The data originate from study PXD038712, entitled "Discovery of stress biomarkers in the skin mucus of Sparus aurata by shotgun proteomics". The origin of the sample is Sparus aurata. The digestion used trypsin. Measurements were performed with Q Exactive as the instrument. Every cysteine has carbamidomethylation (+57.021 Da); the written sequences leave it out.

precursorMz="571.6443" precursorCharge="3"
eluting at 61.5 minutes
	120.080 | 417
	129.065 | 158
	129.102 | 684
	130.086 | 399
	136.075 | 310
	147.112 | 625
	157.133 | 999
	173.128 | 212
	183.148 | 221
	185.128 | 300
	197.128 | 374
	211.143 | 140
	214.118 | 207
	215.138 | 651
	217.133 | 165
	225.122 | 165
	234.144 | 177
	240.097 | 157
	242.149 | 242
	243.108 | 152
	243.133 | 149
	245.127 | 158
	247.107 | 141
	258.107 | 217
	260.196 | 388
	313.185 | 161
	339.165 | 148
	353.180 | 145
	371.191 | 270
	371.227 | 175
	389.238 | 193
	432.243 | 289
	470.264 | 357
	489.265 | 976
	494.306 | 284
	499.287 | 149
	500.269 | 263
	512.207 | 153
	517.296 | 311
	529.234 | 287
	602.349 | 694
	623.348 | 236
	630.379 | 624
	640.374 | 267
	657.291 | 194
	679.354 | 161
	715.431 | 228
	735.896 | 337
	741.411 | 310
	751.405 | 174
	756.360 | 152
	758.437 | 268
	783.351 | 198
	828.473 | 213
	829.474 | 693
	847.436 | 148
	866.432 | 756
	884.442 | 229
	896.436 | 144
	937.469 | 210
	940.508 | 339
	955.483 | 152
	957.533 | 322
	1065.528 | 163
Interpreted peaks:
147.112  y1 +K
260.196  y2 +L
389.238  y3 +E
517.296  y4 +Q
630.379  y5 +I
758.437  y6 +Q
829.474  y7 +A
679.354  y11²⁺
735.896  y12²⁺ +I
243.133  b2 +EL
884.442  b7
955.483  b8 +A
129.102  y1-H2O
130.086  y1-NH3
371.227  y3-H2O
499.287  y4-H2O
500.269  y4-NH3
741.411  y6-NH3
225.122  b2-H2O
494.306  b4-H2O
623.348  b5-H2O
751.405  b6-H2O
866.432  b7-H2O
937.469  b8-H2O
1065.528  b9-H2O
215.138  a2
240.097  int EQ-H2O
242.149  int QI
258.107  int EQ
353.180  int IQE-H2O
371.191  int IQE
529.234  int REQD
Plausible peptides:
- ELIREQDAQIQELK 99%
Elemental formula: C73H125N21O26
Theoretical neutral mass: 1711.9105 Da
Error: +0.4 ppm
Matched intensity: 52%
Bonds covered: 9 of 13
Protein match: General vesicular transport factor p115 (USO1, A0A671WUZ8)
Location: 684-697
Observed mass: 1711.911 Da
Likely interfering peptide: AIQNLLGPTSK (2+), giving b2 185.128, y2 234.144, b3 313.185, y4 432.243, y5 489.265, y6 602.349, y7 715.431, y9 957.533